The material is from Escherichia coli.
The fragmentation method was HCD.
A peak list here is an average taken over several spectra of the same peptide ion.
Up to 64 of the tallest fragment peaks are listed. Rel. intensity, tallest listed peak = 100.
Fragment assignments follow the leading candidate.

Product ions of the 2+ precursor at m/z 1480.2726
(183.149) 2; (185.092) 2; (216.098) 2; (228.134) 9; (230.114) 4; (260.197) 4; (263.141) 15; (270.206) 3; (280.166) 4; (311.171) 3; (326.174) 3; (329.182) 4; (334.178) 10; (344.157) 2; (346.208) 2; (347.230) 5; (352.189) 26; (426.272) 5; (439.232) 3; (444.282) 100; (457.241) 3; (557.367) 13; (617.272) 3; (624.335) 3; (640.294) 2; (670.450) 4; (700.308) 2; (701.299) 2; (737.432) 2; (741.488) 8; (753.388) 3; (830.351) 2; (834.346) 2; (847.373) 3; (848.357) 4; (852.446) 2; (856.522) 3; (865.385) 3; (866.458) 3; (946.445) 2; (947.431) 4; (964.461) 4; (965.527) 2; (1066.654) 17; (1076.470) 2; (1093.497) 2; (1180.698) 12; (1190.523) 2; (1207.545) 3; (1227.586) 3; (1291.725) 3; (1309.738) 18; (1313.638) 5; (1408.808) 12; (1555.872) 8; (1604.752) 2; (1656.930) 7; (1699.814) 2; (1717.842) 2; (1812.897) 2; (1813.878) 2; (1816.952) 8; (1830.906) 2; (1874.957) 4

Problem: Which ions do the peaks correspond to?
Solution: 260.197 is y2 +LK, 347.230 is y3 +S, 444.282 is y4 +P, 557.367 is y5 +I, 670.450 is y6 +L, 741.488 is y7 +A, 856.522 is y8 +D, 1066.654 is y10 +PL, 1180.698 is y11 +N, 1309.738 is y12 +E, 1408.808 is y13 +V, 1555.872 is y14 +F, 1656.930 is y15 +T, 1816.952 is y16 +C[Carbamidomethyl], 426.272 is y4-H2O, 1291.725 is y12-H2O, 185.092 is internal PS, 216.098 is internal NT, 228.134 is internal IN, 230.114 is internal TQ, 311.171 is internal INT-H2O, 326.174 is internal PLD, 329.182 is internal INT, 344.157 is internal NTQ, 457.241 is internal INTQ

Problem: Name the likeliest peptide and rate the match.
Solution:
1. ELC[Carbamidomethyl]KRINTQC[Carbamidomethyl]TFVENPLDALIPSLK: 99%